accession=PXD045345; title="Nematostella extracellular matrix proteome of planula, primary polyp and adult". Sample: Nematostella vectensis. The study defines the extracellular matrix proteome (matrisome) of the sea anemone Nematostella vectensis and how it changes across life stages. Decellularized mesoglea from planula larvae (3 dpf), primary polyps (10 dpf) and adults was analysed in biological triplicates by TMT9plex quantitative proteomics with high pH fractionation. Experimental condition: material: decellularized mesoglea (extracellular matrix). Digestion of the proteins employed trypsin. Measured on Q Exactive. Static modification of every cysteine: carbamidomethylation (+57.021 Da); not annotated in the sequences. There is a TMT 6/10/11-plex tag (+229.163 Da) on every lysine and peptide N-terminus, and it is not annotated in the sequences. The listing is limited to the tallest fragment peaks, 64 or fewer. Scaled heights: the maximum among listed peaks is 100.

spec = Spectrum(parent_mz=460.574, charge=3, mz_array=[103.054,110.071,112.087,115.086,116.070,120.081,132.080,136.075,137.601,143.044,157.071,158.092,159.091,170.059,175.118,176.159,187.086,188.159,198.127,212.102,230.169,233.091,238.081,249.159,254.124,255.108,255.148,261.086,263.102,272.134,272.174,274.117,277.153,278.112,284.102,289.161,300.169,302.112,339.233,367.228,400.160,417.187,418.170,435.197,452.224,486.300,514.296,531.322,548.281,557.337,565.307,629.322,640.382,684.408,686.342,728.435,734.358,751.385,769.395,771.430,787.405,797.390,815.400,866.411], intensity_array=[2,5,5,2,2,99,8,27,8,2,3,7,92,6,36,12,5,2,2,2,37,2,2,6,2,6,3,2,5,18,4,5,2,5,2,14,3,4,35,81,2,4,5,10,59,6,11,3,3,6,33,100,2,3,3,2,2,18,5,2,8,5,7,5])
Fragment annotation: 110.071 = immonium H, 112.087 = immonium R-NH3, 120.081 = immonium F, 136.075 = immonium Y, 158.092 = y_1-NH3, 159.091 = immonium W, 175.118 = y_1, 230.169 = whole tag, 249.159 = int(LY-CO), 263.102 = int(FD), 272.134 = y_2-NH3, 272.174 = int(WL-CO), 274.117 = int(DW-CO), 277.153 = int(LY), 278.112 = int(YN), 289.161 = y_2, 300.169 = int(WL), 302.112 = int(DW), 339.233 = a_1, 367.228 = b_1, 435.197 = y_3-NH3, 452.224 = y_3, 486.300 = a_2, 514.296 = b_2, 548.281 = y_4-NH3, 565.307 = y_4, 629.322 = b_3, 734.358 = y_5-NH3, 751.385 = y_5, 787.405 = a_4, 797.390 = b_4-H2O, 815.400 = b_4, 866.411 = y_6
Match: HFDWLYNR - 99%
Modified residues: only the fixed ones
Matched intensity: 87%
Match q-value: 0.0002
Order taken from the database: none